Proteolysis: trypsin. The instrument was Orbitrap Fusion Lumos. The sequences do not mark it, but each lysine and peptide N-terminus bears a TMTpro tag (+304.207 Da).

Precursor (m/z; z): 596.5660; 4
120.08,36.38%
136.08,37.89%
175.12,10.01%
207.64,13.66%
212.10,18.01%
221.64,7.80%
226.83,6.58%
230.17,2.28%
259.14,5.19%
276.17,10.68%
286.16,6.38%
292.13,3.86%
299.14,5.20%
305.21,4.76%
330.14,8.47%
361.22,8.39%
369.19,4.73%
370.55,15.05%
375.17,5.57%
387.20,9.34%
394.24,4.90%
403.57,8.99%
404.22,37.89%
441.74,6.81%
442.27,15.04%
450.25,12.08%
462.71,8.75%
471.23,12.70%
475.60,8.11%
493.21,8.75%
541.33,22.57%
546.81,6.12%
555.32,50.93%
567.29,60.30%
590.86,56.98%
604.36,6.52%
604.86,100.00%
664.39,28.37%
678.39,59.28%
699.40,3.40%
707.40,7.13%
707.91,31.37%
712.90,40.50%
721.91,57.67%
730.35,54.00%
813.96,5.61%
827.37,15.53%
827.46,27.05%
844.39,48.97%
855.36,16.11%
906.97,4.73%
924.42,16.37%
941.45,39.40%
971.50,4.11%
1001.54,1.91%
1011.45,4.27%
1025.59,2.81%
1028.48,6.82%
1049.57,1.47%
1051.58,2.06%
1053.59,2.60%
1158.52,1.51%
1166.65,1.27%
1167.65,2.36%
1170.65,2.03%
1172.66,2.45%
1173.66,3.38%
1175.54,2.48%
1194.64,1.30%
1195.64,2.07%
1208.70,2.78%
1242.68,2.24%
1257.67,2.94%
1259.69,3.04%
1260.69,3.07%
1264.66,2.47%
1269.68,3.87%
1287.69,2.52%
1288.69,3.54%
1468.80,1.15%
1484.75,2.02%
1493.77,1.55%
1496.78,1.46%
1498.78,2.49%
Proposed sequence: HEATRPLVFSPNYYQTR - firm, 99%
Mass error: -2.4 ppm
Share of listed intensity explained: 75%
Backbone bonds with an ion: 13 of 16
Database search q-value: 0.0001
Precursor neutral mass: 2382.235 Da
Marked peaks: y1 (175.12); y2 (276.17); y3 (404.22); y4 (567.29); y5 (730.35); y6 (844.39); y7 (941.45); y7^2 (471.23); y8 (1028.48); y9 (1175.54); y12 (1484.75); y15^2 (906.97); y16^2 (971.50); b1 (442.27); b1^2 (221.64); b2^2 (286.16); b5^2 (450.25); b7^2 (555.32); b7^3 (370.55); b8 (1208.70); b8^2 (604.86); b8^3 (403.57); b9^2 (678.39); b10^2 (721.91); b12^2 (827.46); y2-NH3 (259.14); y3-NH3 (387.20); y6-NH3 (827.37); y7-NH3 (924.42); y7-NH3^2 (462.71); y8-NH3 (1011.45); y9-NH3 (1158.52); b5-NH3^2 (441.74); b7-NH3^2 (546.81); b10-H2O^2 (712.90); internal PN (212.10); internal YQ (292.13); internal SPN (299.14); internal PNY (375.17); imm. F (120.08); imm. Y (136.08); whole tag (305.21)